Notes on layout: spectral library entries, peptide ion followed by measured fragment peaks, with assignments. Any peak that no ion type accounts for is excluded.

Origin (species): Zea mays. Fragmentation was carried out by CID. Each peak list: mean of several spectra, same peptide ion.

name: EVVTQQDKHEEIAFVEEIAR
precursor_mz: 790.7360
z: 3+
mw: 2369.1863
peaks:
  - [597.785, 23, "b10(2+)"]
  - [617.311, 45, "y5"]
  - [653.295, 19, "b11-H2O(2+)"]
  - [662.304, 50, "b11(2+)"]
  - [681.663, 18, "y17(3+)"]
  - [682.008, 14, "y17(3+) 13C"]
  - [714.689, 26, "y18(3+)"]
  - [716.386, 59, "y6"]
  - [718.841, 44, "b12(2+)"]
  - [719.347, 52, "b12(2+) 13C"]
  - [754.365, 41, "b13(2+)"]
  - [754.864, 44, "b13(2+) 13C"]
  - [784.722, 100, "precursor-H2O(3+)"]
  - [785.912, 21, "y13(2+)"]
  - [827.897, 29, "b14(2+)"]
  - [863.448, 74, "y7"]
  - [877.429, 24, "b15(2+)"]
  - [934.490, 73, "y8"]
  - [971.477, 17, "y16(2+)"]
  - [1022.002, 42, "y17(2+)"]
  - [1047.501, 6, "b9-H2O"]
  - [1047.570, 24, "y9"]
  - [1071.533, 47, "y18(2+)"]
  - [1176.619, 12, "y10"]
ID confidence: very high, 99%

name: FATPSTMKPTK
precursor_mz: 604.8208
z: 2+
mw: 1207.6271
peaks:
  - [219.108, 11, "b2"]
  - [320.154, 11, "b3"]
  - [345.208, 12, "y3"]
  - [417.174, 5, "internal-PSTM"]
  - [436.232, 4, "y8-H2O(2+)"]
  - [445.236, 33, "y8(2+)"]
  - [473.300, 8, "y4"]
  - [486.755, 18, "y9-H2O(2+)"]
  - [495.760, 30, "y9(2+)"]
  - [522.273, 7, "y10-H2O(2+)"]
  - [595.805, 20, "precursor-H2O(2+)"]
  - [705.386, 15, "y6"]
  - [774.406, 4, "y7-H2O"]
  - [792.417, 29, "y7"]
  - [871.454, 5, "y8-H2O"]
  - [889.467, 100, "y8"]
  - [990.517, 21, "y9"]
  - [1061.554, 6, "y10"]
ID confidence: very high, 99%

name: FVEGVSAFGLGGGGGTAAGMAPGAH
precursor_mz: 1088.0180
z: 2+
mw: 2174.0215
peaks:
  - [381.181, 100, "y4"]
  - [433.201, 26, "b4"]
  - [452.218, 56, "y5"]
  - [504.273, 35, "a5"]
  - [532.268, 42, "b5"]
  - [601.290, 9, "b6-H2O"]
  - [619.298, 26, "b6"]
  - [640.277, 55, "y7"]
  - [662.342, 11, "a7"]
  - [672.325, 38, "b7-H2O"]
  - [690.336, 47, "b7"]
  - [711.314, 36, "y8"]
  - [782.350, 24, "y9"]
  - [809.409, 15, "a8"]
  - [819.391, 17, "b8-H2O"]
  - [837.402, 54, "b8"]
  - [883.397, 14, "y10"]
  - [894.423, 30, "b9"]
  - [900.415, 17, "y22(2+)"]
  - [940.419, 16, "y11"]
  - [964.936, 26, "y23(2+)"]
  - [979.513, 8, "a10"]
  - [989.496, 14, "b10-H2O"]
  - [997.437, 21, "y12"]
  - [1007.506, 49, "b10"]
  - [1054.462, 20, "y13"]
  - [1064.531, 18, "b11"]
  - [1078.999, 33, "precursor-H2O(2+)"]
  - [1111.480, 31, "y14"]
  - [1121.549, 11, "b12"]
  - [1168.501, 78, "y15"]
  - [1178.565, 9, "b13"]
  - [1281.586, 11, "y16"]
  - [1338.609, 35, "y17"]
  - [1485.677, 17, "y18"]
  - [1643.747, 10, "y20"]
ID confidence: very high, 99%

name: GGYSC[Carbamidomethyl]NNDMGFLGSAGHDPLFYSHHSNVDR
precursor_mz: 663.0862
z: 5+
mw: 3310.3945
peaks:
  - [432.700, 10, "y7(2+)"]
  - [476.217, 10, "y8(2+)"]
  - [503.248, 9, "y4"]
  - [504.142, 13, "internal-C[Carbamidomethyl]NND"]
  - [557.747, 13, "y9(2+)"]
  - [590.281, 33, "y5"]
  - [594.267, 12, "y15(3+)"]
  - [617.946, 13, "y16(3+)"]
  - [631.279, 19, "y10(2+)"]
  - [639.210, 8, "b6"]
  - [646.957, 22, "y17(3+)"]
  - [665.964, 100, "y18(3+)"]
  - [703.659, 54, "y19(3+)"]
  - [727.338, 49, "y6"]
  - [736.225, 9, "b7-NH3"]
  - [736.347, 40, "y12(2+)"]
  - [752.682, 17, "y20(3+)"]
  - [771.689, 40, "y21(3+)"]
  - [793.861, 20, "y13(2+)"]
  - [815.367, 11, "y22(3+)"]
  - [851.251, 15, "b8-NH3"]
  - [862.390, 13, "y14(2+)"]
  - [864.396, 15, "y7"]
  - [868.278, 43, "b8"]
  - [890.899, 18, "y15(2+)"]
  - [951.426, 18, "y8"]
  - [969.935, 8, "y17(2+)"]
  - [998.441, 22, "y18(2+)"]
  - [1039.311, 14, "b10-NH3"]
  - [1056.338, 17, "b10"]
  - [1114.487, 13, "y9"]
  - [1203.404, 9, "b11"]
ID confidence: very high, 99%